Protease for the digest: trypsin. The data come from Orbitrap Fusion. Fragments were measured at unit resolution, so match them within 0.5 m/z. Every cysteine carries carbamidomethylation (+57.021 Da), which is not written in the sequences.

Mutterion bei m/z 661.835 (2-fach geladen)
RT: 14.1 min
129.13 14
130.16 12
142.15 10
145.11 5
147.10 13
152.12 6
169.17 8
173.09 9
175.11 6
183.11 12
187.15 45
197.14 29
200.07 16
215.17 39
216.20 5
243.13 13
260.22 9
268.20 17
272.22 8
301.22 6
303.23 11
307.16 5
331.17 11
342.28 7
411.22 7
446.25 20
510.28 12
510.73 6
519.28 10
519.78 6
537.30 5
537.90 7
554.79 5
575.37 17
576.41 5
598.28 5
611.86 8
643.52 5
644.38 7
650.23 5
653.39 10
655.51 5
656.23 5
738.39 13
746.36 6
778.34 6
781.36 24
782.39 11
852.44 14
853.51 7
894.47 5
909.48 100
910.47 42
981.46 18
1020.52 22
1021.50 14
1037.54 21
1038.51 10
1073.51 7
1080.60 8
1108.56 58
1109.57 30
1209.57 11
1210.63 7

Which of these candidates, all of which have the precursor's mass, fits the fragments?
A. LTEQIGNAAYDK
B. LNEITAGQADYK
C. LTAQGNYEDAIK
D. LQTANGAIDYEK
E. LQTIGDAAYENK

Pick C, LTAQGNYEDAIK. Ion matches (b and y): 6 for A, 3 for B, 14 for C, 5 for D and 2 for E.

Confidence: 0.99
Peak identities: y1-18 (129.13), y1 (147.10), a2 (187.15), b2-18 (197.14), b2 (215.17), y2-17 (243.13), y2 (260.22), b3-18 (268.20), y3 (331.17), y4 (446.25), y9-18(2+) (510.28), y9(2+) (519.28), y10(2+) (554.79), y5 (575.37), y5 iso1 (576.41), y6 (738.39), y7 (852.44), y7 iso1 (853.51), y8 (909.48), y8 iso1 (910.47), y9-17 (1020.52), y9-17 iso1 (1021.50), y9 (1037.54), y9 iso1 (1038.51), y10 (1108.56), y10 iso1 (1109.57), y11 (1209.57), y11 iso1 (1210.63)